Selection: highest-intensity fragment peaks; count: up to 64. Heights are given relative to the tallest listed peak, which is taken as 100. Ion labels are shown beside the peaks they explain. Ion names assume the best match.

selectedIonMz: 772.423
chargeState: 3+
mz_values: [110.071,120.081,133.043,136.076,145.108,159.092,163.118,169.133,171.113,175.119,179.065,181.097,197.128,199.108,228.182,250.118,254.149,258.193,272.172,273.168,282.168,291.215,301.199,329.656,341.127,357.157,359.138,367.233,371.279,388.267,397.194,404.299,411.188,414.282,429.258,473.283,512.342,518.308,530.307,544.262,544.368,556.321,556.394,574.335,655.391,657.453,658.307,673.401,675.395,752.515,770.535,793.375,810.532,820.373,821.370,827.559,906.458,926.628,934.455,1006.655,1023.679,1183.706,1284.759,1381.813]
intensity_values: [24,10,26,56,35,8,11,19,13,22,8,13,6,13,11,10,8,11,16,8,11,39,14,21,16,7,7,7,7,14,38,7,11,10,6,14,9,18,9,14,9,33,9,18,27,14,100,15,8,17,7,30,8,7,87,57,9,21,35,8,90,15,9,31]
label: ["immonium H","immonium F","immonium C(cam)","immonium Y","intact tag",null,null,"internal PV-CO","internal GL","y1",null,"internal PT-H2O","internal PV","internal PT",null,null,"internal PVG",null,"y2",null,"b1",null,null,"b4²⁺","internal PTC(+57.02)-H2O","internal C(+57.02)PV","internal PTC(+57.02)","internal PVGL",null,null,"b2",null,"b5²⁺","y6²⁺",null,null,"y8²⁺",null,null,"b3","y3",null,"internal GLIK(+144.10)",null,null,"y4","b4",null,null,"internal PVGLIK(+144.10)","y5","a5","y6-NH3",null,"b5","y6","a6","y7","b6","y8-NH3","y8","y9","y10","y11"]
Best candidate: (+144.10)-HDFNYLPTC(+57.02)PVGLIK(+144.10)PR, 99%
Modifications: an iTRAQ 4-plex tag on the N-terminus, carbamidomethylation on C9 and an iTRAQ 4-plex tag on K15
Formula: C101[13C]6H167N27[15N]2O26S
Calculated monoisotopic mass: 2314.2500 Da
Matched intensity: 76%
Backbone bonds with an ion: 16 of 16
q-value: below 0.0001
Organism: Mus musculus
Precursor neutral mass: 2314.247 Da

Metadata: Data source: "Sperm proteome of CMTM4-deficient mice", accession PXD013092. Sample: Mus musculus. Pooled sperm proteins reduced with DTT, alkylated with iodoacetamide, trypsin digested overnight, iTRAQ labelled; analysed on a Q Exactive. Experimental condition: material: sperm; itraq mix: Cmtm4 knockout and wild type. For digestion, trypsin was used. The instrument used was Q Exactive.